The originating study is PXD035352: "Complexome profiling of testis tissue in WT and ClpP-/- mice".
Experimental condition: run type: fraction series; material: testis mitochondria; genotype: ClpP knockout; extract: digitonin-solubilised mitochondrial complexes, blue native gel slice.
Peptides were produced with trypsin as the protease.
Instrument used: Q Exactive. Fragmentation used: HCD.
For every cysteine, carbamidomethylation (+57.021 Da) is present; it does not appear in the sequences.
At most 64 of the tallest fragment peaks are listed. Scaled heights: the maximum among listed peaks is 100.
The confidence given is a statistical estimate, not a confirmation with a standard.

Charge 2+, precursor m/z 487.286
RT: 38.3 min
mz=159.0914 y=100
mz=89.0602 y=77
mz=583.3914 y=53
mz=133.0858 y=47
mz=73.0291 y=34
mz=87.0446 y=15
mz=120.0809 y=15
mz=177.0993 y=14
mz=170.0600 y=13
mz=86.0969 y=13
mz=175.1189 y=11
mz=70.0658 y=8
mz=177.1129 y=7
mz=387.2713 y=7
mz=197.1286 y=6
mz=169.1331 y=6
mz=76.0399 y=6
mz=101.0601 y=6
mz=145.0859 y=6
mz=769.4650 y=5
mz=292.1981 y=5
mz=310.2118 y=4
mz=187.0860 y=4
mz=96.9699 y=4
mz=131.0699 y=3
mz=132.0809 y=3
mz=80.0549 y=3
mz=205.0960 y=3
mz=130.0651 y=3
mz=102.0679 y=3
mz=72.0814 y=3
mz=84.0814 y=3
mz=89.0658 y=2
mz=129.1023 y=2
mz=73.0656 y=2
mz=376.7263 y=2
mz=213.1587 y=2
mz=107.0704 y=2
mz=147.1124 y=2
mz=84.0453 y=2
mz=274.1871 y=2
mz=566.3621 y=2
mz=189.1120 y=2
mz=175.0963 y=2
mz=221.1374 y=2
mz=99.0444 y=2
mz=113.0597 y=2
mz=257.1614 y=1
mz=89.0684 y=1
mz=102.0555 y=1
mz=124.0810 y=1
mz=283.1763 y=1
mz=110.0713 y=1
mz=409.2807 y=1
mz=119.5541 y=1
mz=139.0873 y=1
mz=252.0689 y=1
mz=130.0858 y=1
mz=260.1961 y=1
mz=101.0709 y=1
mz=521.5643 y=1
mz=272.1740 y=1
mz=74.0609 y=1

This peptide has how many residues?
8 residues long.

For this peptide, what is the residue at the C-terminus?
Arginine [R].

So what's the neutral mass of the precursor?
Multiplying (m/z − 1.00728) by 2 gives a neutral mass of 972.557 Da.

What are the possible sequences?
GFWPVLVR (98%)

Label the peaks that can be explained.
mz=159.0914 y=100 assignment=W immonium
mz=89.0602 y=77 assignment=unknown
mz=583.3914 y=53 assignment=y5
mz=133.0858 y=47 assignment=unknown
mz=73.0291 y=34 assignment=unknown
mz=87.0446 y=15 assignment=unknown
mz=120.0809 y=15 assignment=F immonium
mz=177.0993 y=14 assignment=a2
mz=170.0600 y=13 assignment=unknown
mz=86.0969 y=13 assignment=L/I immonium
mz=175.1189 y=11 assignment=y1
mz=70.0658 y=8 assignment=P immonium
mz=177.1129 y=7 assignment=unknown
mz=387.2713 y=7 assignment=y3
mz=197.1286 y=6 assignment=PV internal
mz=169.1331 y=6 assignment=PV-CO internal
mz=76.0399 y=6 assignment=unknown
mz=101.0601 y=6 assignment=unknown
mz=145.0859 y=6 assignment=unknown
mz=769.4650 y=5 assignment=y6
mz=292.1981 y=5 assignment=y5²⁺
mz=310.2118 y=4 assignment=PVL internal
mz=187.0860 y=4 assignment=b2-H2O
mz=96.9699 y=4 assignment=unknown
mz=131.0699 y=3 assignment=unknown
mz=132.0809 y=3 assignment=unknown
mz=80.0549 y=3 assignment=unknown
mz=205.0960 y=3 assignment=b2
mz=130.0651 y=3 assignment=unknown
mz=102.0679 y=3 assignment=unknown
mz=72.0814 y=3 assignment=V immonium
mz=84.0814 y=3 assignment=unknown
mz=89.0658 y=2 assignment=unknown
mz=129.1023 y=2 assignment=unknown
mz=73.0656 y=2 assignment=unknown
mz=376.7263 y=2 assignment=y6-NH3²⁺
mz=213.1587 y=2 assignment=VL internal
mz=107.0704 y=2 assignment=unknown
mz=147.1124 y=2 assignment=unknown
mz=84.0453 y=2 assignment=unknown
mz=274.1871 y=2 assignment=y2
mz=566.3621 y=2 assignment=y5-NH3
mz=189.1120 y=2 assignment=unknown
mz=175.0963 y=2 assignment=unknown
mz=221.1374 y=2 assignment=unknown
mz=99.0444 y=2 assignment=unknown
mz=113.0597 y=2 assignment=unknown
mz=257.1614 y=1 assignment=y2-NH3
mz=89.0684 y=1 assignment=unknown
mz=102.0555 y=1 assignment=unknown
mz=124.0810 y=1 assignment=unknown
mz=283.1763 y=1 assignment=unknown
mz=110.0713 y=1 assignment=unknown
mz=409.2807 y=1 assignment=PVLV internal
mz=119.5541 y=1 assignment=unknown
mz=139.0873 y=1 assignment=unknown
mz=252.0689 y=1 assignment=unknown
mz=130.0858 y=1 assignment=unknown
mz=260.1961 y=1 assignment=unknown
mz=101.0709 y=1 assignment=unknown
mz=521.5643 y=1 assignment=unknown
mz=272.1740 y=1 assignment=unknown
mz=74.0609 y=1 assignment=unknown

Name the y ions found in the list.
y1, y2, y3, y5 and y6.